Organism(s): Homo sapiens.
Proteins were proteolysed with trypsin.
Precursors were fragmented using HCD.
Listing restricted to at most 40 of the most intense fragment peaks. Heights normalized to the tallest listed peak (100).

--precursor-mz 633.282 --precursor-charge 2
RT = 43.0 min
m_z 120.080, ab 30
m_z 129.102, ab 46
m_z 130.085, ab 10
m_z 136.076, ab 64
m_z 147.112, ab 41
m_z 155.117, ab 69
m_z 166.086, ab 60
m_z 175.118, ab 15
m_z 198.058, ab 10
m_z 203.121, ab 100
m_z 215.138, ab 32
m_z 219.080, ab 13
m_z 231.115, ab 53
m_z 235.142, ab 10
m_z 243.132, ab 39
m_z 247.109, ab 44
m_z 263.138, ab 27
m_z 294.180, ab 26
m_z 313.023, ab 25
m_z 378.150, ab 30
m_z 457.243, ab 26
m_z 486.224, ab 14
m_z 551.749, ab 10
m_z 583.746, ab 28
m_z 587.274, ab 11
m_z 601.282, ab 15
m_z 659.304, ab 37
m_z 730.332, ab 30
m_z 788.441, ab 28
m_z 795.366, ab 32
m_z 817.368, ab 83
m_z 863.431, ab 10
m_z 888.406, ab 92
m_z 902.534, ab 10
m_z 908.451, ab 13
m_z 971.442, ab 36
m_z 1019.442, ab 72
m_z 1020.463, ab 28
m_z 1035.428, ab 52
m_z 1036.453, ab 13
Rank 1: VM[Oxidation]MASASDYFK, moderate, 70% / VMM[Oxidation]ASASDYFK, very weak, 30%
Taxon: Homo sapiens; Neutral mass: 1264.549 Da
Assigned peaks under the best match: {"F immonium": 120.080, "y1-H2O": 129.102, "y1-NH3": 130.085, "Y immonium": 136.076, "y1": 147.112, "b2": 247.109, "y2": 294.180, "b3": 378.150, "y3": 457.243, "y10-CH4SO²⁺": 551.749, "y10²⁺": 583.746, "parent-CH4SO²⁺": 601.282, "y5": 659.304, "y6": 730.332, "y7": 817.368, "y8": 888.406, "y9": 1019.442}